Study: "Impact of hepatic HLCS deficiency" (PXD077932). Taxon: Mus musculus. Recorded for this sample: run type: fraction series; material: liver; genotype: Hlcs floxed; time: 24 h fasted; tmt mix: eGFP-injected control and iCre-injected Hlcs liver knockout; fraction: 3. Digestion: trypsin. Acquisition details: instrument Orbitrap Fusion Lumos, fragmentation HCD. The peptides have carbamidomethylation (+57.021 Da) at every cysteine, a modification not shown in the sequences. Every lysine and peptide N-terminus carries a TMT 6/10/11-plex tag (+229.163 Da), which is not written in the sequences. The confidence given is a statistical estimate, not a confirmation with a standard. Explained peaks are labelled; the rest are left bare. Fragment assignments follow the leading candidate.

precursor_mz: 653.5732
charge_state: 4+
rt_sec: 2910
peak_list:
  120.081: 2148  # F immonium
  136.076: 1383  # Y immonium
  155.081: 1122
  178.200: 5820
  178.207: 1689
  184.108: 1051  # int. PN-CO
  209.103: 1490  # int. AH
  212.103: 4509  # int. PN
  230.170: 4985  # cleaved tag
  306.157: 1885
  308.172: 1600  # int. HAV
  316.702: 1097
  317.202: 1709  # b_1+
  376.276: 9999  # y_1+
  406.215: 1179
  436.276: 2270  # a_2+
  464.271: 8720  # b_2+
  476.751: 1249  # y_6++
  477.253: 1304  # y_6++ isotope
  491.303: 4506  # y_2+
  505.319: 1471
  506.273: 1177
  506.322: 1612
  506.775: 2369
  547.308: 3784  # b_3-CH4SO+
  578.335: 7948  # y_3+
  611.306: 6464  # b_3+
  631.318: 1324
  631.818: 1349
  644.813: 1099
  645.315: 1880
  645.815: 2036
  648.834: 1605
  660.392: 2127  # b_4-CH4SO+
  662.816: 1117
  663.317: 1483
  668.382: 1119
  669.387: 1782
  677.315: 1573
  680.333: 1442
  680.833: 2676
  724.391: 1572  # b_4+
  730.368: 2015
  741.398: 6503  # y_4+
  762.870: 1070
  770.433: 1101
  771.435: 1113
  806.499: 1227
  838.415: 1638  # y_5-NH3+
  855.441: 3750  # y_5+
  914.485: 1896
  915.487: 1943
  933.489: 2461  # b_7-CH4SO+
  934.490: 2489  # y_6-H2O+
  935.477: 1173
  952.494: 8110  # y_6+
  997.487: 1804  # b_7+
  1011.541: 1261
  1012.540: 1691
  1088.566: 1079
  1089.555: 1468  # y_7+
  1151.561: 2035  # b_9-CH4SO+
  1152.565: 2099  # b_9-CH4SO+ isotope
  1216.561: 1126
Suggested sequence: SFM[+15.9949]ISADM[+15.9949]AHAVHPNYSDK, 99%
Molecular formula: C108[13C]8H177N27[15N]2O35S2
Precursor mass error: +0.9 ppm
Intensity explained: 64%
Order not fixed by the main ion series: S5-D7, M8-V12